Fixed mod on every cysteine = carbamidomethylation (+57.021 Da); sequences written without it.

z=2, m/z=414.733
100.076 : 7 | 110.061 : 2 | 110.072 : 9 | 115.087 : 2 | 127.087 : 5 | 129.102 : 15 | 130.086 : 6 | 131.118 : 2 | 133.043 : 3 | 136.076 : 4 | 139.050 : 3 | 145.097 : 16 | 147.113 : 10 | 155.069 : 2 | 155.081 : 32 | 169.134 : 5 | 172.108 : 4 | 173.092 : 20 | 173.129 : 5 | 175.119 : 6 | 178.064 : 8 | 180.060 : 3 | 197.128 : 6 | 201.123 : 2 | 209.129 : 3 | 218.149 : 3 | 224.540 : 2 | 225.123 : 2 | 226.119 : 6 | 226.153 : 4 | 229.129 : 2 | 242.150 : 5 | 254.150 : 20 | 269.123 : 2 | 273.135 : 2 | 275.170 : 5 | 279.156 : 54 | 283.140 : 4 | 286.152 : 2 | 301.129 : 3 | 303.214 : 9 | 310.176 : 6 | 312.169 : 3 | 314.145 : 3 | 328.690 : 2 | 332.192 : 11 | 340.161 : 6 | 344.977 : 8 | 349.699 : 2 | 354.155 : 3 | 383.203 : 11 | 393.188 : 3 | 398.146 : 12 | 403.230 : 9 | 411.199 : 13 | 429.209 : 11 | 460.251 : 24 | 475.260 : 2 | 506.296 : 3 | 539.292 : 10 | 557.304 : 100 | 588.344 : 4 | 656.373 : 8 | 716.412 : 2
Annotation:
147.113: y1 +K
218.149: y2 +A
275.170: y3 +G
332.192: y4 +G
403.230: y5 +A
460.251: y6 +G
557.304: y7 +P
279.156: y7(2+)
656.373: y8 +V
328.690: y8(2+)
173.092: b2 +AT
129.102: y1-H2O
130.086: y1-NH3
201.123: y2-NH3
155.081: b2-H2O
254.150: b3-H2O
145.097: a2
169.134: internal-VP-CO
197.128: internal-VP
226.119: internal-PGA
283.140: internal-PGAG
340.161: internal-PGAGG
411.199: internal-PGAGGA
Top hit: ATVPGAGGAK
Estimated confidence: near certain, 99%
Close rivals: n/a
Mods: none
Monoisotopic mass: 827.4501 Da
Share of listed intensity explained: 68%
Bond coverage: 8 of 9
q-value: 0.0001
Neutral mass: 827.451 Da
Residues whose order the peaks leave open: A1-T2

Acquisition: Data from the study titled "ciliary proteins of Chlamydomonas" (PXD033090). The sample under study is from Chlamydomonas reinhardtii. Cilia isolated by pH shock deciliation and sucrose gradient; RIPA lysis, acetone precipitation, reduction/alkylation, trypsin digestion in SDC; nano-LC C18 (EASY-nLC1200) on Q Exactive HF-X, DDA top 20 HCD; label-free quantification. The sample: strain: 21gr (CC-1690, mt+); genotype: wild type; material: cilia. Protease: trypsin. The peptide ions were fragmented by HCD.